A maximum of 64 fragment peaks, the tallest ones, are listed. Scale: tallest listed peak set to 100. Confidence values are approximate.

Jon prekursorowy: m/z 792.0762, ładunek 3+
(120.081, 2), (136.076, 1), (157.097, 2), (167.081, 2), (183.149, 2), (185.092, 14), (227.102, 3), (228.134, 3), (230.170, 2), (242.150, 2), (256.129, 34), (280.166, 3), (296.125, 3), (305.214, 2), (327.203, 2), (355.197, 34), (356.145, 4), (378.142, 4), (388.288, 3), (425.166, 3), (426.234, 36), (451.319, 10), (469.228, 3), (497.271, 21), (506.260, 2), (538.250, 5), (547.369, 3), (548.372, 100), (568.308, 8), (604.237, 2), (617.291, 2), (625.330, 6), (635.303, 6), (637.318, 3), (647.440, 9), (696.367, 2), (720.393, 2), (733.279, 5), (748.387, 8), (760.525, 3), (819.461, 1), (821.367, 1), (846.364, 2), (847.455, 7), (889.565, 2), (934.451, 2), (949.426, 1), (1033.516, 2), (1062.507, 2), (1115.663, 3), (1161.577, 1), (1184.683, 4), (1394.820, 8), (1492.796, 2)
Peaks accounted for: 157.097: a2, 167.081: b2-H2O, 185.092: b2, 227.102: int(EP), 228.134: a3, 242.150: int(AAV), 256.129: b3, 305.214: intact tag, 327.203: a4, 355.197: b4, 356.145: int(PEE), 378.142: int(PLS[Phospho]), 426.234: b5, 451.319: y1, 469.228: int(PEEL), 497.271: b6, 548.372: y2, 568.308: b7, 604.237: int(PLS[Phospho]PE), 625.330: b8, 647.440: y3, 696.367: b9, 733.279: int(PLS[Phospho]PEE), 760.525: y4, 889.565: y5, 1115.663: y7, 1184.683: y8-H3PO4, 1394.820: y10-H3PO4, 1492.796: y10
ID: [Acetyl]-AAAVAAAGAGEPLS[Phospho]PEELVPK[TMTpro]
Chance of being right: 99%
Modified residues: acetylation on the N-terminus, phosphorylation on S14 and a TMTpro tag on K21; Formula: C96[13C]7H170N23[15N]2O36P; Backbone bonds with an ion: 15 of 20; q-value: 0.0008; Taxon: Rattus norvegicus

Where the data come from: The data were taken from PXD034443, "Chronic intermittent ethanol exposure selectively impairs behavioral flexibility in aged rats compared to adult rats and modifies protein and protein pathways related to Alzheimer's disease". Sample from Rattus norvegicus. Peptides were generated by digestion with trypsin. The instrument was Q Exactive HF.